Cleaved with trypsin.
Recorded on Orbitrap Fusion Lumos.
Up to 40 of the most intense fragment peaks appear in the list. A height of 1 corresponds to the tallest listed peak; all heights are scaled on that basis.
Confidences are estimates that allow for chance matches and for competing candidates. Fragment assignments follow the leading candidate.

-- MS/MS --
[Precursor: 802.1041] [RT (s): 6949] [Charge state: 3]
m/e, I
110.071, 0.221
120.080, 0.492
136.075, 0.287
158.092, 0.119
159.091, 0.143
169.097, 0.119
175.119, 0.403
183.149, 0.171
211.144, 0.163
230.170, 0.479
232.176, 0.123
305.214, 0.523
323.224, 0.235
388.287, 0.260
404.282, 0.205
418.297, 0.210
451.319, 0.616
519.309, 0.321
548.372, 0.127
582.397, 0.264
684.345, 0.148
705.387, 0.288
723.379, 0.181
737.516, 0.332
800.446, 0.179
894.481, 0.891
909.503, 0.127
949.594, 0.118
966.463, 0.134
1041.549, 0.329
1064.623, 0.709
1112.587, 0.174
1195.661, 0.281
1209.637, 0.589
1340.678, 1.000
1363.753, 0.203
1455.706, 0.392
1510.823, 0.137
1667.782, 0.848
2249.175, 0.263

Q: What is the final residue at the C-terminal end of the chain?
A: Residue: arginine (R).

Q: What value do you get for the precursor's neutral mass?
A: 2403.290 Da; that is (m/z − 1.00728) times 3.

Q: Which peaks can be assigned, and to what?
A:
immonium F 120.08
y1-NH3 158.09
int PA 169.10
y1 175.12
int PL-CO 183.15
int PL 211.14
cleaved tag 305.21
y6 684.35
b1 737.52
y8 894.48
b3 949.59
y9 1041.55
b4 1064.62
y10 1112.59
b5 1195.66
y11 1209.64
y12 1340.68
b7 1363.75
y13 1455.71
b8 1510.82
y15 1667.78

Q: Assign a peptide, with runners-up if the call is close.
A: [+304.2071]-K[+304.2071]PDDMPAFPLFSAFGR
Match confidence: firm

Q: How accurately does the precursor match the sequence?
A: Calc. m/z 802.1041, error -0.1 ppm.

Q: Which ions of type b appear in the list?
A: b1, b3, b4, b5, b7 and b8.

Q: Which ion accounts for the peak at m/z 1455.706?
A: m/z 1455.706 is identified as y13, representing the last 13 residues (DMPAFPLFSAFGR), charge 1+.

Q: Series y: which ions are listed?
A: y1, y6, y8, y9, y10, y11, y12, y13 and y15.